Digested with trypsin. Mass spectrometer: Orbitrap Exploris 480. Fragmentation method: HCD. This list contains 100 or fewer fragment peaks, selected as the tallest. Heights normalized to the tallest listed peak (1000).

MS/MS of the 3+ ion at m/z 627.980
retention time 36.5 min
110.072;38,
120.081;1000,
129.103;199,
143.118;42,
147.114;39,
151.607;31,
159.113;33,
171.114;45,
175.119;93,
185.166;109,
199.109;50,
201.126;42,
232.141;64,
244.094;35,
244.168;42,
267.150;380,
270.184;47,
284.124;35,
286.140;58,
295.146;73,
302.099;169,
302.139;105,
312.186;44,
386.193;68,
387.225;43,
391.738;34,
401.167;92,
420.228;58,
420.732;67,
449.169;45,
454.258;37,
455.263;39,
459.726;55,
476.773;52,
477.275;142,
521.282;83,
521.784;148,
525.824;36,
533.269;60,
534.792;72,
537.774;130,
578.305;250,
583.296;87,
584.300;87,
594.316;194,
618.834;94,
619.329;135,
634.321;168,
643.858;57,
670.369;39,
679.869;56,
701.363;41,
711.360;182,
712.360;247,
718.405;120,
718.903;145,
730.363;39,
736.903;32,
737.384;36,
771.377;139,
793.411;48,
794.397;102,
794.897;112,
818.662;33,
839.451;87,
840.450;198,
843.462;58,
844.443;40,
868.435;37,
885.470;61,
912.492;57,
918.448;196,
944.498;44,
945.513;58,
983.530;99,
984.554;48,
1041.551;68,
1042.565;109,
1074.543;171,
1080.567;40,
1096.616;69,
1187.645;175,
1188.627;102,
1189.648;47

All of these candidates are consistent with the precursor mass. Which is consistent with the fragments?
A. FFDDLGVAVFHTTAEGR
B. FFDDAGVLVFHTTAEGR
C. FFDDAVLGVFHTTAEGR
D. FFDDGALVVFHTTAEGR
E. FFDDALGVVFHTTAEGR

FFDDAVLGVFHTTAEGR, choice C. Matching the b and y ions to the spectrum gives 11 for A, 11 for B, 14 for C, 10 for D and 11 for E.

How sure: high
Fragment annotation: 120.081 is immonium F; 267.150 is a2; 918.448 is y8; 594.316 is y11++; 1074.543 is y10; 302.099 is int(DDA); 634.321 is y6; 771.377 is y7; 537.774 is y10++; 794.897 is y15++ isotope; 302.139 is int(TAE); 794.397 is y15++; 175.119 is y1; 401.167 is int(DDAV); 295.146 is b2; 386.193 is y7++; 232.141 is y2; 533.269 is y5; 286.140 is int(DAV); 643.858 is y12++; 459.726 is y8++; 270.184 is int(VLG); 449.169 is int(FDDA); 670.369 is y13-H2O++; 110.072 is immonium H; 284.124 is int(TAE-H2O)